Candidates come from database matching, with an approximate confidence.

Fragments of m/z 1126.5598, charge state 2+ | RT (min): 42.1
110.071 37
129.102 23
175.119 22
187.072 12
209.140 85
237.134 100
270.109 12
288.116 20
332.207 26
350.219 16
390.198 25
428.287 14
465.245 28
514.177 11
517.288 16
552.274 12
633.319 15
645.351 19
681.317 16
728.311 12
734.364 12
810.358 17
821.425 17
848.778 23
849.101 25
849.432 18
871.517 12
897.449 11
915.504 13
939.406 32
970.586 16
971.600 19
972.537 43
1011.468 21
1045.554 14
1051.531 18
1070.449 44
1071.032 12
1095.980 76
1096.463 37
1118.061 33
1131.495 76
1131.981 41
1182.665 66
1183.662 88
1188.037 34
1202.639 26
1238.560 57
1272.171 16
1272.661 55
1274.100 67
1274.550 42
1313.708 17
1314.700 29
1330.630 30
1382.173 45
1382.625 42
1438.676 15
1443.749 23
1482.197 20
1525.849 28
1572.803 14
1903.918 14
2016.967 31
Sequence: HVLDSEEEMPDVLIQGWVR
Probability: 99%
Mods: none
Chemical formula: C99H154N26O32S
Monoisotopic mass: 2251.0943 Da
Share of listed intensity explained: 35%
Backbone bonds with an ion: 13 of 18
Stretches of unproven order: H1-V2, P10-D11, G16-V18
Peak labels: 175.119 [y1], 517.288 [y4], 645.351 [y5], 871.517 [y7], 970.586 [y8], 1182.665 [y10], 1313.708 [y11], 237.134 [b2], 350.219 [b3], 465.245 [b4], 552.274 [b5], 681.317 [b6], 810.358 [b7], 939.406 [b8], 1070.449 [b9], 332.207 [b3-H2O], 209.140 [a2], 110.071 [Imm-H], 1183.662 [y10 isotope]

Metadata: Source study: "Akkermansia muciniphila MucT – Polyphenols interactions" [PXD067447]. This one is from Akkermansia muciniphila ATCC BAA-835. Peptides were produced with trypsin as the protease. Instrument used: Orbitrap Exploris 480. Fragmentation used: HCD.